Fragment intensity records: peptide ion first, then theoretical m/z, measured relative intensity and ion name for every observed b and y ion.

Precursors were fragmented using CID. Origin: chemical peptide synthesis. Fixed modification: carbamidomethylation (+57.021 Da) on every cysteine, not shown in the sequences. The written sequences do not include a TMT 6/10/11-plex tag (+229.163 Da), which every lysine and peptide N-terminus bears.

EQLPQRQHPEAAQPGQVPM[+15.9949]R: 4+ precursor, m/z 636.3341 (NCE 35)
400.708	170	y7++
419.207	50	y3
491.598	70	b10+++
515.277	80	b11+++
518.276	20	y4
538.956	160	b12+++
581.643	999	b13+++
600.355	20	b3
613.994	30	b14+++
615.976	80	y16+++
623.846	60	b8++
646.334	20	y5
648.822	20	y12++
675.687	60	b16+++
703.356	30	y6
708.710	70	b17+++
736.894	50	b10++
772.413	10	b11++
800.408	290	y7
807.931	90	b12++
871.960	170	b13++
928.467	10	y8

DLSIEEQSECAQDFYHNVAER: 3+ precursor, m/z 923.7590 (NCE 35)
304.162	24	y2
345.197	122	b1
363.188	122	y6++
375.199	171	y3
444.720	73	y7++
458.281	195	b2
474.267	244	y4
518.254	195	y8++
545.313	317	b3
575.767	73	y9++
588.310	560	y5
639.797	122	y10++
658.397	463	b4
675.315	171	y11++
725.369	804	y6
755.331	146	y12++
787.440	901	b5
819.852	146	y13++
863.368	244	y14++
888.432	999	y7
916.482	73	b6
927.397	49	y15++
991.919	122	y16++
1035.501	487	y8
1044.541	634	b7
1056.440	97	y17++
1091.483	341	b16++
1112.982	49	y18++
1131.573	244	b8
1148.505	512	b17++
1150.528	560	y9
1156.498	97	y19++
1198.039	366	b18++
1213.040	73	y20++
1233.558	171	b19++
1260.616	512	b9
1278.586	292	y10
1298.079	366	b20++
1349.623	195	y11
1420.646	122	b10
1491.683	122	b11
1509.654	122	y12
1619.742	73	b12
1638.697	49	y13
1725.729	49	y14
1734.769	146	b13
1881.837	49	b14

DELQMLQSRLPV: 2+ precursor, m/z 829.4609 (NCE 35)
328.223	13	y3
345.197	240	b1
474.240	228	b2
484.324	38	y4
571.356	126	y5
587.324	152	b3
592.845	13	y10++
657.366	114	y11++
665.853	999	b9++
699.415	164	y6
715.382	392	b4
722.395	632	b10++
770.921	379	b11++
812.499	164	y7
846.423	303	b5
943.539	215	y8
959.507	303	b6
1071.598	215	y9
1087.566	202	b7
1174.598	51	b8
1184.682	278	y10
1313.725	278	y11
1330.699	38	b9
1443.783	63	b10

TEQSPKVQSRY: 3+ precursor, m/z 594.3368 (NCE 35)
331.218	77	b1
425.214	154	y3
460.260	461	b2
553.273	77	y4
553.830	615	y7++
565.335	922	b6++
588.319	615	b3
614.869	538	b7++
652.341	307	y5
661.375	769	y9++
675.351	231	b4
678.898	999	b8++
722.414	384	b9++
725.896	307	y10++